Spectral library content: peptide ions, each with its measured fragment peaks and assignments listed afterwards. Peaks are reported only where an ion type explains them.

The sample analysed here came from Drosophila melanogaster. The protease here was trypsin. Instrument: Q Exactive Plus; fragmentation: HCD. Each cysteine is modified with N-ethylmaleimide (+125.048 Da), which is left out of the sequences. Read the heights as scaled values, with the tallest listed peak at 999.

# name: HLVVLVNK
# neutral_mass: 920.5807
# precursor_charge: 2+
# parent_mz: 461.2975
#mass/charge | RA | assignment
72.082 | 318 | imm. V
84.081 | 278 | imm. K-NH3
86.097 | 371 | imm. L/I
87.056 | 78 | imm. N
110.072 | 999 | imm. H
129.102 | 788 | y1-H2O
130.086 | 175 | y1-NH3
147.113 | 371 | y1
213.160 | 63 | internal-LV
223.155 | 470 | a2
243.145 | 52 | y2-H2O
244.129 | 140 | y2-NH3
251.150 | 656 | b2
261.156 | 353 | y2
312.228 | 132 | internal-LVV
332.209 | 91 | b3-H2O
350.219 | 178 | b3
360.224 | 91 | y3
411.297 | 44 | internal-VVLV
425.313 | 34 | internal-LVVL
449.288 | 201 | b4
452.785 | 62 | p-NH3++
473.310 | 49 | y4
534.377 | 34 | a5
562.371 | 303 | b5
572.376 | 94 | y5
633.446 | 38 | a6
661.440 | 152 | b6
671.445 | 351 | y6
784.531 | 155 | y7
Match confidence: very high

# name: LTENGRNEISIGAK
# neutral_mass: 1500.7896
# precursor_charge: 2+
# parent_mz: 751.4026
#mass/charge | RA | assignment
129.102 | 746 | y1-H2O
130.086 | 538 | y1-NH3
147.113 | 690 | y1
215.139 | 195 | b2
218.150 | 366 | y2
275.171 | 999 | y3
388.257 | 212 | y4
475.287 | 485 | y5
548.774 | 214 | b10-H2O++
634.313 | 162 | b12-NH3++
644.334 | 283 | y12++
694.859 | 328 | y13++
742.398 | 405 | p-H2O++
742.889 | 474 | p-NH3++
914.432 | 497 | b8
1027.513 | 342 | b9
1114.552 | 375 | b10
1227.627 | 379 | b11
1355.685 | 237 | b13
Match confidence: very high